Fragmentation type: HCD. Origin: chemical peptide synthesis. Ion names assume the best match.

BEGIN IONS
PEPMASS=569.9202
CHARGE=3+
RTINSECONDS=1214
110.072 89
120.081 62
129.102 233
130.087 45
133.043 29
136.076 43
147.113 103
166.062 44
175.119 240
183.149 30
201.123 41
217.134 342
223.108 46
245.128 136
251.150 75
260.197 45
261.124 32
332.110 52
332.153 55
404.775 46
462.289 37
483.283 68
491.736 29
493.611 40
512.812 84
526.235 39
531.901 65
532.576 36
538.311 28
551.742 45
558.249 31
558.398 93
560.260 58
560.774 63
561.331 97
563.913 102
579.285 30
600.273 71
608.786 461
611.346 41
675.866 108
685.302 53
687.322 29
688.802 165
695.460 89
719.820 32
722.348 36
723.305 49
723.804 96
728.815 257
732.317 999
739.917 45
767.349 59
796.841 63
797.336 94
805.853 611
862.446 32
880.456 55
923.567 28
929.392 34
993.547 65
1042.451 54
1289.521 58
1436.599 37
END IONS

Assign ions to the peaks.
175.12 [y1]; 579.29 [y5]; 560.26 [y9^2]; 608.79 [y10^2]; 688.80 [y11^2]; 732.32 [y12^2]; 805.85 [y13^2]; 245.13 [b2]; 551.74 [y9-NH3^2]; 600.27 [y10-NH3^2]; 723.31 [y12-H2O^2]; 723.80 [y12-NH3^2]; 796.84 [y13-H2O^2]; 797.34 [y13-NH3^2]; 217.13 [a2]; 563.91 [p-H2O^3]; 110.07 [H immonium]; 120.08 [F immonium]; 133.04 [C(cam) immonium]

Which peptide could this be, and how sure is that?
PFSC[Carbamidomethyl]PHC[Carbamidomethyl]SRAFADR 99%

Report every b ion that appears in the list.
b2.

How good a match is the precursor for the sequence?
The calculated m/z is 569.9208, so the error is -1.1 ppm.

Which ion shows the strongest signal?
That peak, m/z 732.317, is y12^2: the last 12 residues (SCPHCSRAFADR), charge 2+.

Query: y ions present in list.
y1, y5, y9, y10, y11, y12 and y13.